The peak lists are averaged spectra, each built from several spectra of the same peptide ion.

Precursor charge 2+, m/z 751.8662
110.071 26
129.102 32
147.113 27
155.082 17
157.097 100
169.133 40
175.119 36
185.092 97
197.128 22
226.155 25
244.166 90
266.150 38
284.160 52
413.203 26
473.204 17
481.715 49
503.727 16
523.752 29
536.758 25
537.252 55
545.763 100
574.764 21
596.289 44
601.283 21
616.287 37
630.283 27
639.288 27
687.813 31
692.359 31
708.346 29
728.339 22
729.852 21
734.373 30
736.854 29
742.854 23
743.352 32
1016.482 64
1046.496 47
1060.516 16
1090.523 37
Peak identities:
a2 157.097
y10 2+ 545.763
b2 185.092
y10-NH3 2+ 537.252
b3 284.160
PV-CO internal 169.133
b3-H2O 266.150
y10 1090.523
precursor-NH3 2+ 743.352
y13 2+ 708.346
b4 413.203
y10-H2O 2+ 536.758
precursor-H2O 2+ 742.854
PV internal 197.128
y11-H2O 2+ 601.283
Peptide: SPVEPVQSTAPQPK, carrying a potassium ion in place of a proton (+37.956 Da) at an undetermined site (confidence 90%)
Protein match: Outer membrane lipoprotein RcsF (rcsF, P69411)
Position in protein: 22-35

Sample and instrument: Origin (species): Escherichia coli. Fragmentation type: HCD.